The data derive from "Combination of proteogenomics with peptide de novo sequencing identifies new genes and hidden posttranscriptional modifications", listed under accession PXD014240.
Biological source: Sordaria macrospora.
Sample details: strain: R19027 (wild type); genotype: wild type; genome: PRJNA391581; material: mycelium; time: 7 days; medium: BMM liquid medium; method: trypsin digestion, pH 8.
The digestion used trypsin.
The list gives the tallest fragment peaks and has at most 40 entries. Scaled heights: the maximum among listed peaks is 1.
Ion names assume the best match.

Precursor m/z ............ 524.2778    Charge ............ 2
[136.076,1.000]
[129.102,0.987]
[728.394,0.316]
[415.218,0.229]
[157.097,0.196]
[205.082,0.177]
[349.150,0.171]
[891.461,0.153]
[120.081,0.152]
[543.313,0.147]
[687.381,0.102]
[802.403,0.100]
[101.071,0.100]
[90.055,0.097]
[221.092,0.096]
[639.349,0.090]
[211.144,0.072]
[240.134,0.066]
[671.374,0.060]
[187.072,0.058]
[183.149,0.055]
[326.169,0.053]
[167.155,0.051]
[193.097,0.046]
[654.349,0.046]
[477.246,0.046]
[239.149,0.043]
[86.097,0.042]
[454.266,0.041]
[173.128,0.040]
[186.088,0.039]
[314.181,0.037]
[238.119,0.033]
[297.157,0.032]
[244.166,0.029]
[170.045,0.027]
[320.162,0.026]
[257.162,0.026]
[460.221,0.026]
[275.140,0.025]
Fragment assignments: 90.055 is y1 +A, 205.082 is y2 +D, 415.218 is y4 +PL, 543.313 is y5 +K, 671.374 is y6 +Q, 728.394 is y7 +G, 891.461 is y8 +Y, 157.097 is b2 +GV, 320.162 is b3 +Y, 187.072 is y2-H2O, 654.349 is y6-NH3, 129.102 is a2, 183.149 is int PL-CO, 186.088 is int GQ, 193.097 is int YG-CO, 211.144 is int PL, 221.092 is int YG, 257.162 is int QK, 314.181 is int GQK, 326.169 is int PLD, 349.150 is int YGQ, 454.266 is int KPLD, 477.246 is int YGQK, 86.097 is imm. L/I, 101.071 is imm. Q, 136.076 is imm. Y
Call: GVYGQKPLDA
P(correct): 99%
Formula: C47H74N12O15; Calculated mass: 1046.5397 Da; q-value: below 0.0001; Protein match: S-adenosyl-L-methionine-dependent methyltransferase (SMACR_09840, A0A8S8Z961); Measured neutral mass: 1046.541 Da